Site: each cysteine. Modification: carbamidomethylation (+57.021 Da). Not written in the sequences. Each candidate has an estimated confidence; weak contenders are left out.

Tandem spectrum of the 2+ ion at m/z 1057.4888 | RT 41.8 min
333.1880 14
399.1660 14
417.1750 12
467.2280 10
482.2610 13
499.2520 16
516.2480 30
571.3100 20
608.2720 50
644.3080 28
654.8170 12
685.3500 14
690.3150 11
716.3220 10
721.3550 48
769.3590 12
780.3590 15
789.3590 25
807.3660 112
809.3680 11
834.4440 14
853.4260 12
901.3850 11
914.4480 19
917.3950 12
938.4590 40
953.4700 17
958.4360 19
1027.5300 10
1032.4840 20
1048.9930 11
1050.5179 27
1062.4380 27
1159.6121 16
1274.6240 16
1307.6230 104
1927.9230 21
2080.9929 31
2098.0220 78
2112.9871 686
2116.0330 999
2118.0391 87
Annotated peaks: 333.19 = y3 +TGR, 953.47 = y8, 1307.62 = y11 +PQE, 1927.92 = y16, 417.18 = b3 +WTE, 516.25 = b4 +V, 644.31 = b5 +Q, 807.37 = b6 +Y, 1032.48 = b8 +PQ, 399.17 = b3-H2O, 789.36 = b6-H2O, 1048.99 = p-NH3++
Suggested sequence: WTEVQYPQETQYDLTGR
Certainty: fairly high
PTMs: none
Molecular formula: C94H136N24O32
Matched intensity: 15%
Bonds covered: 8 of 16
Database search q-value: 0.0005
Source protein: RagB/SusD domain protein (Fjoh_0404, A5FMX2)
Observed mass: 2112.963 Da
Termini: one end was not made by the enzyme
Order taken from the database: T2-E3, P7-Q8, T10-L14, T15-R17

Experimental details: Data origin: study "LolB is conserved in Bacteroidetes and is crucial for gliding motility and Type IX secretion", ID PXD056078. Organism: Flavobacterium johnsoniae. Digestion protease: trypsin. What were the spectra measured on? timsTOF Pro.